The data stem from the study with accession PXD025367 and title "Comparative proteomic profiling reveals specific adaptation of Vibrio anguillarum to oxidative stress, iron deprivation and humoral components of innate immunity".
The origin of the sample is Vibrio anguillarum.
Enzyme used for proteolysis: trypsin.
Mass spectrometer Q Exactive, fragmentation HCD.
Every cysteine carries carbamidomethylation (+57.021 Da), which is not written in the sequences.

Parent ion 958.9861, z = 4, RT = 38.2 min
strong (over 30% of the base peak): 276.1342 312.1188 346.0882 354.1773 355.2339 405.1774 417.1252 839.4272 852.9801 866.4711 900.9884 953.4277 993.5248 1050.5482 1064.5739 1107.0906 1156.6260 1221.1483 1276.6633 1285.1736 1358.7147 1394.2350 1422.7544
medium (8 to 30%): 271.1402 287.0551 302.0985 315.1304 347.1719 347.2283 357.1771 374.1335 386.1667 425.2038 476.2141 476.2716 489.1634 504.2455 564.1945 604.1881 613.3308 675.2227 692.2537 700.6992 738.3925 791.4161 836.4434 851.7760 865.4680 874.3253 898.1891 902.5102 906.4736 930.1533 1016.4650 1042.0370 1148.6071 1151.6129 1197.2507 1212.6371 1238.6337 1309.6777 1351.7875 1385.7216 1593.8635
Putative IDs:
1) ILQFDDDAQAFQEVLNGQAHAVIASSPKPEHETVK 99%
Modified residues: none; Molecular formula: C169H262N46O56; Theoretical neutral mass: 3831.9068 Da; Explained intensity: 67%; Bonds covered: 20 of 34; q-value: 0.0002; Residues the ladder does not order: I1-Q3, F4-Q9, G17-Q18, H20-V22, P27-K28, P29-E30, T33-K35
Annotated peaks: 271.1402 int. AQA, 276.1342 int. QF, 302.0985 int. DDA, 315.1304 int. DAQ, 346.0882 int. DDD, 347.1719 int. QAF, 347.2283 y3+, 355.2339 b3+, 357.1771 int. QEV, 386.1667 int. DAQA, 405.1774 int. FQE, 417.1252 int. DDDA, 476.2141 int. AFQE, 476.2716 y4+, 504.2455 int. LQFD, 613.3308 y5+, 700.6992 y20+++, 738.3925 y21+++, 839.4272 y7+, 865.4680 y16++, 900.9884 y17++, 993.5248 y19++, 1042.0370 y20-NH3++, 1050.5482 y20++, 1064.5739 y9+, 1107.0906 y21++, 1151.6129 y10+, 1156.6260 y22++, 1212.6371 y23-NH3++, 1221.1483 y23++, 1238.6337 y11+, 1276.6633 y24-NH3++, 1285.1736 y24++, 1309.6777 y12+, 1358.7147 y25++, 1385.7216 y26-NH3++, 1394.2350 y26++, 1422.7544 y13+